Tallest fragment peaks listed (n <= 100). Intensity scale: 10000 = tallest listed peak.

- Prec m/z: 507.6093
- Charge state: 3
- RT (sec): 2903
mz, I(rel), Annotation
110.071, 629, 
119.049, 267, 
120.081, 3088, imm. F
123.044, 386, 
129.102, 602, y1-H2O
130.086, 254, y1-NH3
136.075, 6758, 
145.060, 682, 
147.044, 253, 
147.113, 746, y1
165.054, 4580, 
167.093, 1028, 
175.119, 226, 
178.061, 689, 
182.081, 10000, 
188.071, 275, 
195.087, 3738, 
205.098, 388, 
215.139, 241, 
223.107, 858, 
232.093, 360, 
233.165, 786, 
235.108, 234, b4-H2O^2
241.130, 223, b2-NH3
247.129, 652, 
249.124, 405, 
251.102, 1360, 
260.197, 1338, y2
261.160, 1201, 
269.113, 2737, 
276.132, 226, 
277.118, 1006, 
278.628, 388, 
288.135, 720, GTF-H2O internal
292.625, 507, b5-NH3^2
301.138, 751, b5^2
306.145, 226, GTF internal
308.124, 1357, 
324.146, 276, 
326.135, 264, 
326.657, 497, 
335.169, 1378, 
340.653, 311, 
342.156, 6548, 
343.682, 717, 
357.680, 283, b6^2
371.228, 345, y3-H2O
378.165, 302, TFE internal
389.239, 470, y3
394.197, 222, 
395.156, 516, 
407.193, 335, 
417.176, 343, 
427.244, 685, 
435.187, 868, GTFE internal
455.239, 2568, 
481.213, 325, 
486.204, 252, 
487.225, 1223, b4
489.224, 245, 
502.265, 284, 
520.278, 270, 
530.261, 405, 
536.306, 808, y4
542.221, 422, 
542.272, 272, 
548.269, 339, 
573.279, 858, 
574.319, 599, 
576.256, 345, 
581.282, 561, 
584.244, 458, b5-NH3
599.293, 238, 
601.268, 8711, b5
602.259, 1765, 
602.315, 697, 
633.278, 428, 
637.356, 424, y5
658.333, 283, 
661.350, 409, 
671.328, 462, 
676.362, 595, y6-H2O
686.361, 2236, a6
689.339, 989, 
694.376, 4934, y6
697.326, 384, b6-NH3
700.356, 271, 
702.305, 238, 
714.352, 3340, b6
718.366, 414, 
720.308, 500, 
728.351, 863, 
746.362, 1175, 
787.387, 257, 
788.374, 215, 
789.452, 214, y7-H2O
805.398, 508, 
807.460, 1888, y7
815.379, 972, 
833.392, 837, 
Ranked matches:
1) TRDNNLLGTFELK 99%
Mods: none; Chemical formula: C66H109N19O22; Bonds covered: 9 of 12; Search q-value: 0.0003; Measured neutral mass: 1519.806 Da; Stretches of unproven order: T1-N4

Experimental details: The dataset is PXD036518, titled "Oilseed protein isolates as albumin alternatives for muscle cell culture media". Sample conditions: organism: Brassica napus; material: rapeseed protein isolate; extract: alkaline extraction, acid precipitation, soluble at pH 7.2, ultrafiltration 3 kDa. Digestion of the proteins employed trypsin. The instrument was Orbitrap Exploris 480, and the fragmentation method was HCD.